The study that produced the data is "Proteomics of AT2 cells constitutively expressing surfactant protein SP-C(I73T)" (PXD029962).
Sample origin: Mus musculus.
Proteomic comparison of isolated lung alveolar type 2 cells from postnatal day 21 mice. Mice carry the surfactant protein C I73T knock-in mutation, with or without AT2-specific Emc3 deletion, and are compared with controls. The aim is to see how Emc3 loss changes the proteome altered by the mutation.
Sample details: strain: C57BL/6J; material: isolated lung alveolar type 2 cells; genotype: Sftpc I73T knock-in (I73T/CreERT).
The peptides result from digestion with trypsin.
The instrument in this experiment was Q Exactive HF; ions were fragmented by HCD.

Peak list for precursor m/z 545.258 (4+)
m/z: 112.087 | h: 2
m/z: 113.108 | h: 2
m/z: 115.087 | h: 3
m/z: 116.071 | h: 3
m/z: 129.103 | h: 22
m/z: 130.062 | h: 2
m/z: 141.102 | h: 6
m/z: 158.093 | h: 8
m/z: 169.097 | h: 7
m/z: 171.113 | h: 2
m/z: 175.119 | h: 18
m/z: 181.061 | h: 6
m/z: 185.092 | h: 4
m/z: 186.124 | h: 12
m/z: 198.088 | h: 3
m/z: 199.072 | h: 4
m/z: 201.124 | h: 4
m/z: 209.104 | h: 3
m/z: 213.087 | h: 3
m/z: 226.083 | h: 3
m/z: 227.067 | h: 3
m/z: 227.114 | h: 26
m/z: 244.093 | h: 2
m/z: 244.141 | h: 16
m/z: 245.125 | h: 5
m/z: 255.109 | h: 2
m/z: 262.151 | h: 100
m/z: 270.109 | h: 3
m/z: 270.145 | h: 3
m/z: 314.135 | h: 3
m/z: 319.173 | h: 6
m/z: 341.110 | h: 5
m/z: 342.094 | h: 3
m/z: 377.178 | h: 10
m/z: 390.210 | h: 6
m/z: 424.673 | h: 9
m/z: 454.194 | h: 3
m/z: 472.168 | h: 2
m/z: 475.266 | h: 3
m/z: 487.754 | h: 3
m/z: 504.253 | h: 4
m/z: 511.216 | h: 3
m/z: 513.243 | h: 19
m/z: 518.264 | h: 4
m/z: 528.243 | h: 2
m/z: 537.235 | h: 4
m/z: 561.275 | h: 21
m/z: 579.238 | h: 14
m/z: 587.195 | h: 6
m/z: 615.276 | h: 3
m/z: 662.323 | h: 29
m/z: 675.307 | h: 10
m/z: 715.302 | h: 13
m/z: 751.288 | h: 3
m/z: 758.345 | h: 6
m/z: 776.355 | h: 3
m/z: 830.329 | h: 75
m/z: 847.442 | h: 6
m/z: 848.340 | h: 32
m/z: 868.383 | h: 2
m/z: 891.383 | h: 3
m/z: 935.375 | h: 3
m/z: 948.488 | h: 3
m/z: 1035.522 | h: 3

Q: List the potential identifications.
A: QDDLGKGGNEESTK[Carbamidomethyl]TGNAGSR - high

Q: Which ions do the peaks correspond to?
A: 112.087 is Imm-R-NH3, 158.093 is y1-NH3, 171.113 is int(LG), 175.119 is y1, 186.124 is int(GK), 226.083 is b2-H2O, 227.067 is b2-NH3, 244.093 is b2, 244.141 is y2-H2O, 245.125 is y2-NH3, 262.151 is y2, 319.173 is y3, 341.110 is b3-H2O, 342.094 is b3-NH3, 377.178 is b8-H2O^2+, 390.210 is y4, 454.194 is b4-H2O, 504.253 is y5, 511.216 is b5-H2O, 513.243 is y20^4+, 518.264 is y10^2+, 561.275 is y6, 662.323 is y7, 847.442 is y8, 868.383 is b9-NH3, 948.488 is y9, 1035.522 is y10